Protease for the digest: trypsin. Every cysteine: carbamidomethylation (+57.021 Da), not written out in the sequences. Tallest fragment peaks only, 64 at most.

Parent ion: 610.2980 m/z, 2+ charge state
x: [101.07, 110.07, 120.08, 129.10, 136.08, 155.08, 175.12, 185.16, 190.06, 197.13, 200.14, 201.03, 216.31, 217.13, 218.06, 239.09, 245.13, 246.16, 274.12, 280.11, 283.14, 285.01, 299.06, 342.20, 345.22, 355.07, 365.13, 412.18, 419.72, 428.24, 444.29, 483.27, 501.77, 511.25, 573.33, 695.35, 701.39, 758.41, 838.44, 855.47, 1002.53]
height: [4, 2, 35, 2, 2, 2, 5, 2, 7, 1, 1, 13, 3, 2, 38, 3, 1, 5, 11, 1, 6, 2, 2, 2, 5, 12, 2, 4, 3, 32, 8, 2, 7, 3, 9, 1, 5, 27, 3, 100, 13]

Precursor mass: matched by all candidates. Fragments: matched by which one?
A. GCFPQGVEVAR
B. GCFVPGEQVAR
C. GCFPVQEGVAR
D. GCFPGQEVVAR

Best fit: D

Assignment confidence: very high, 99%
What each peak is: 101.07 = Imm-Q; 120.08 = Imm-F; 155.08 = int. PG; 175.12 = y1; 190.06 = a2; 217.13 = int. FP-CO; 218.06 = b2; 245.13 = int. FP; 246.16 = y2; 283.14 = int. PGQ; 342.20 = y6-H2O++; 345.22 = y3; 365.13 = b3; 412.18 = int. PGQE; 419.72 = y8-NH3++; 428.24 = y8++; 444.29 = y4; 501.77 = y9++; 511.25 = int. PGQEV; 573.33 = y5; 701.39 = y6; 758.41 = y7; 838.44 = y8-NH3; 855.47 = y8; 1002.53 = y9